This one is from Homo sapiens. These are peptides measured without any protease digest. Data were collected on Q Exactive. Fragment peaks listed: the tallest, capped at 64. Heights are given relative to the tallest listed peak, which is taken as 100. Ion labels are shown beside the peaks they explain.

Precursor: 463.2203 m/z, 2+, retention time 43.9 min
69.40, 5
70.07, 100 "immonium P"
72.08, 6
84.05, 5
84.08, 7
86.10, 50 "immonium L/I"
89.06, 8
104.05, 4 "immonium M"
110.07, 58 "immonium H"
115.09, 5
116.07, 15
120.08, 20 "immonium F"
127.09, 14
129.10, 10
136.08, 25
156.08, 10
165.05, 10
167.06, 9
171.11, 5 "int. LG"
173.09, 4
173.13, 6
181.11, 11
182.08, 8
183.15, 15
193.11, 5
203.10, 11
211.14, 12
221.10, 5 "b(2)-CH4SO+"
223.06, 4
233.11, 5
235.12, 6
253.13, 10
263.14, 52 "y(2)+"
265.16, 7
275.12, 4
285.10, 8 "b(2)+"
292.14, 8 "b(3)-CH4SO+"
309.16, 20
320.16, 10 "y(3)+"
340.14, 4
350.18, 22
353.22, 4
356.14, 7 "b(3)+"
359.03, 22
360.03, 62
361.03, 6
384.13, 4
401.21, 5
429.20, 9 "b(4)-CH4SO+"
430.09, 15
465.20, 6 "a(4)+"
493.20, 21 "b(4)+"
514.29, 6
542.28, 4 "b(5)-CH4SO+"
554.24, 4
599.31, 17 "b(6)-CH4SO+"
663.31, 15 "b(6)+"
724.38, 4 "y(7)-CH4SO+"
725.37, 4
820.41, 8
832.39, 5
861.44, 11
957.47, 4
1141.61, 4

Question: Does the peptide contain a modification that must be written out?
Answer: Yes. Modification entry: oxidation on M2.

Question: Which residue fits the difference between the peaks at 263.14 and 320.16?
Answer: The spacing of 57.02 matches glycine (G), whose residue mass is 57.02.

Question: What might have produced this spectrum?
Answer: HM(+15.99)AHLGPF
How sure: 95%
Runners-up: none

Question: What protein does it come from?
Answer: Enamelin (ENAM, Q9NRM1), residues 70 to 77.

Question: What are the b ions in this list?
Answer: b2, b3, b4 and b6.

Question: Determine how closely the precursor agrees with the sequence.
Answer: The error is -1.7 ppm relative to the theoretical m/z of 463.2211.

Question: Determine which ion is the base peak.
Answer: The ion immonium P gives the peak at m/z 70.07; it corresponds to the immonium ion of proline.